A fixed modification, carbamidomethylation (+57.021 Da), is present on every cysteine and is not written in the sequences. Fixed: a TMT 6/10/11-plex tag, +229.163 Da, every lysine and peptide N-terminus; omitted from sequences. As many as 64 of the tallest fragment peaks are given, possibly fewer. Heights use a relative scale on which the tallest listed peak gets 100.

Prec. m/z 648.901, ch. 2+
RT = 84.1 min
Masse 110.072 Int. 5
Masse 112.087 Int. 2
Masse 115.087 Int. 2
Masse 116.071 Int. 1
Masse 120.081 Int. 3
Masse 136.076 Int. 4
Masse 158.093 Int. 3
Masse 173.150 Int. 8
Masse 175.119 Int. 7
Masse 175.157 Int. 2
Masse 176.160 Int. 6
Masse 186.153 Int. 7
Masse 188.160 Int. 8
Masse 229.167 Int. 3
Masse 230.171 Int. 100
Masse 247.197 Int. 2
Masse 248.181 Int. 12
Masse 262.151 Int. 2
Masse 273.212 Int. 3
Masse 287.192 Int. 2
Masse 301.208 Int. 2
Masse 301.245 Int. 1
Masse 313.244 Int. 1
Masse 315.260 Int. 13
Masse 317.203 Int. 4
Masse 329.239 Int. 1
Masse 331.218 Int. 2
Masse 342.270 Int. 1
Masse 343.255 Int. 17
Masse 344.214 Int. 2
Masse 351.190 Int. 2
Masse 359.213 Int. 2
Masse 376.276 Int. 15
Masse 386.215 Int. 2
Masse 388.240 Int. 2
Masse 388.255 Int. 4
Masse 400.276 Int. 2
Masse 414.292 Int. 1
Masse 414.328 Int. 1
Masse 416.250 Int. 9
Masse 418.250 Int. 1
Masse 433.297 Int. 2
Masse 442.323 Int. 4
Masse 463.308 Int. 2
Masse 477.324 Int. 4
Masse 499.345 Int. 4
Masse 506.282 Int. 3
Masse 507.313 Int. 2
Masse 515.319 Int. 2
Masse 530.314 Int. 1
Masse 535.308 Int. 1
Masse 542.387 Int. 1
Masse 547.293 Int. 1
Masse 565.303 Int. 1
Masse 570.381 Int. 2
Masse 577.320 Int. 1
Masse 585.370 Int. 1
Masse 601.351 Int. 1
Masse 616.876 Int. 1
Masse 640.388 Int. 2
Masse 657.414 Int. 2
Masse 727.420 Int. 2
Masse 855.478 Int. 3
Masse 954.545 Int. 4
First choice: IVGASYTK
P(correct): 0.99
Competing matches: n/a
Matched intensity: 56% | Bonds covered: 7 of 7 | Order not fixed by the main ion series: none
Annotation: 376.276 y1, 477.324 y2, 640.388 y3, 727.420 y4, 855.478 y6, 954.545 y7, 343.255 b1, 442.323 b2, 499.345 b3, 570.381 b4, 657.414 b5, 315.260 a1, 414.328 a2, 542.387 a4, 136.076 Y immonium, 230.171 whole tag

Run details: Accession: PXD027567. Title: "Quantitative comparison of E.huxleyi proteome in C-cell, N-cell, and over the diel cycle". Derived from Emiliania huxleyi. Protein cleavage by trypsin. These are HCD spectra acquired on Q Exactive HF.